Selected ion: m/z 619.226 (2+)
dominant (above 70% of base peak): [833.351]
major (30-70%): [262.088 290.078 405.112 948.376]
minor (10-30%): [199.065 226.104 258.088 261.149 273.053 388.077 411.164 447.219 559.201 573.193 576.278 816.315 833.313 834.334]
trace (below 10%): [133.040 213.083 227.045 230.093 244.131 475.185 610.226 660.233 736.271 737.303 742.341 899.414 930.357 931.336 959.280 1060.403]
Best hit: C(cam)EDPC(cam)EGENK
Assignment confidence: fairly high
Modifications: carbamidomethylation on C1 and carbamidomethylation on C5 | Elemental formula: C46H72N14O22S2 | Explained intensity: 55% | Backbone bonds with an ion: 3 of 9 | Observed mass: 1236.437 Da | Order taken from the database: C1-E2, P4-E6, G7-K10
What each peak is: 133.040 = a1 | 244.131 = y2-NH3 | 262.088 = a2 | 290.078 = b2 | 405.112 = b3 | 447.219 = y4 | 610.226 = precursor-H2O++ | 816.315 = y7-NH3 | 833.351 = y7 | 930.357 = y8-H2O | 931.336 = y8-NH3 | 948.376 = y8 | 959.280 = b8-H2O | 1060.403 = y9-NH3

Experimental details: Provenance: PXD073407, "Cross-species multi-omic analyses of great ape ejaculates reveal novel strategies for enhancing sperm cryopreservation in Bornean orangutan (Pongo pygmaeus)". Species listed for the study: Pan troglodytes and Pongo pygmaeus. Sample details: material: sperm cells. Proteins were digested with trypsin. Acquisition was done on Orbitrap Fusion.